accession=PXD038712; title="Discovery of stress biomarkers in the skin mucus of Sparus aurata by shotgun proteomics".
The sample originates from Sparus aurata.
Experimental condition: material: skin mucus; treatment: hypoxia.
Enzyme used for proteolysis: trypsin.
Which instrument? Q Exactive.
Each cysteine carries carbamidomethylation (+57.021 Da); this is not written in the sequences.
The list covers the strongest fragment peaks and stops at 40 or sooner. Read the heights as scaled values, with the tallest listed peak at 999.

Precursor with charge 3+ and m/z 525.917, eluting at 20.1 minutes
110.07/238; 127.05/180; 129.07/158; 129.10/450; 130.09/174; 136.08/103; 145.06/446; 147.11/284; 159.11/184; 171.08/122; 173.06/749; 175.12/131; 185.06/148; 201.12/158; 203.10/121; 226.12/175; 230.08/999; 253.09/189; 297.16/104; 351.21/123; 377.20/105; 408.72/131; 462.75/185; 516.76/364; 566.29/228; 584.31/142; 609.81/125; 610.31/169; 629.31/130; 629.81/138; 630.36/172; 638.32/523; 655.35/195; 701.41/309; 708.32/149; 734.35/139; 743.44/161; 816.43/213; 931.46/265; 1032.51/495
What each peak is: 147.11 y1, 701.41 y6, 351.21 y6++, 816.43 y7, 408.72 y7++, 931.46 y8, 1032.51 y9, 516.76 y9++, 566.29 y10++, 609.81 y11++, 638.32 y12++, 173.06 b2, 230.08 b3, 129.10 y1-H2O, 130.09 y1-NH3, 629.31 y12-H2O++, 145.06 a2, 129.07 internal-GA, 201.12 internal-VT, 610.31 y11++ isotope, 629.81 y12-H2O++ isotope
Shortlist:
* DGGAGSVTDDGNRNLK - 99%
Modifications: none; Chemical formula: C61H102N22O27; Theoretical neutral mass: 1574.7285 Da; Bonds covered: 10 of 15; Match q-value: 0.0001; From protein: UDP-N-acetylhexosamine pyrophosphorylase (UAP1, A0A671W0J6); Location: 459-474; Taxon: Sparus aurata; Residues the ladder does not order: D1-G2, G11-L15